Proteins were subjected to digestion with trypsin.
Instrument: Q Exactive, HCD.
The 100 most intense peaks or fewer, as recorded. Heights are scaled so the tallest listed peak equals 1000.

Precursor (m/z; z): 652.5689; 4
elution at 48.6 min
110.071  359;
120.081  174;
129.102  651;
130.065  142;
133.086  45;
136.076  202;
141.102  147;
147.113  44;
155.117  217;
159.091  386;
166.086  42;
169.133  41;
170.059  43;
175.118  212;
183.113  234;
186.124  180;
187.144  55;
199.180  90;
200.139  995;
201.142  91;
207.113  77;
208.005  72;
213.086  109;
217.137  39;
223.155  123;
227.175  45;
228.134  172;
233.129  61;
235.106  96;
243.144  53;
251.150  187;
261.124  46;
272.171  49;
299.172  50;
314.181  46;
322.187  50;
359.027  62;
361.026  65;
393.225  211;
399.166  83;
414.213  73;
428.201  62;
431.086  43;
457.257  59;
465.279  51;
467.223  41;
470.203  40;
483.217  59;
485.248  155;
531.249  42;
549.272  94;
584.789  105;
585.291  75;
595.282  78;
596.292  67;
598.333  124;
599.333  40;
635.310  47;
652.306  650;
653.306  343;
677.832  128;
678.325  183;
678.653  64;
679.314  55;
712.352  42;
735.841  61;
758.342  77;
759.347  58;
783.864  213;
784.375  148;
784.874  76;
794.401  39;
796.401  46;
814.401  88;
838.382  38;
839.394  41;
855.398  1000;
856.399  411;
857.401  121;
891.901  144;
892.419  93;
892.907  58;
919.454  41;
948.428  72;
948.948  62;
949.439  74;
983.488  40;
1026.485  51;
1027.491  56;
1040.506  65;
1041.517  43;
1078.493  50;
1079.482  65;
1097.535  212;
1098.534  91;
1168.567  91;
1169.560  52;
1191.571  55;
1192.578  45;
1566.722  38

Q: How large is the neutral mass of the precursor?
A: M = (m/z − 1.00728) × 4 = 2606.246 Da.

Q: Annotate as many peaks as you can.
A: 110.071 = immonium H, 120.081 = immonium F, 136.076 = immonium Y, 159.091 = immonium W, 175.118 = y1+, 186.124 = int(GK), 200.139 = a2+, 201.142 = a2+ isotope, 207.113 = int(AY-CO), 213.086 = int(PD), 223.155 = int(LH-CO), 228.134 = b2+, 233.129 = int(PY-CO), 235.106 = int(AY), 243.144 = int(GGK), 251.150 = int(LH), 261.124 = int(PY), 299.172 = b3+, 314.181 = int(AGGK), 322.187 = y2+, 393.225 = y3+, 399.166 = int(PDW), 414.213 = int(YLH), 428.201 = y7++, 467.223 = int(HISE), 470.203 = int(PDWA), 485.248 = int(AYLH), 549.272 = y10++, 584.789 = y11++, 585.291 = y11++ isotope, 595.282 = y5+, 677.832 = y12++, 678.325 = y18+++, 758.342 = y6+, 759.347 = y6+ isotope, 783.864 = y14++, 838.382 = y7-NH3+, 839.394 = y15-H2O++, 855.398 = y7+, 856.399 = y7+ isotope, 857.401 = y7+ 2nd isotope, 891.901 = y16++, 983.488 = y8+, 1040.506 = y9+, 1041.517 = y9+ isotope, 1097.535 = y10+, 1098.534 = y10+ isotope, 1168.567 = y11+, 1169.560 = y11+ isotope, 1566.722 = y14+

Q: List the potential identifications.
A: NIAYLHISEPDWAGGKPYSDAFR, probability 0.99

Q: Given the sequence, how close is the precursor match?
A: Theoretical m/z 652.5711; mass error -3.4 ppm.

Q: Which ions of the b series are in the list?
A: b2 and b3.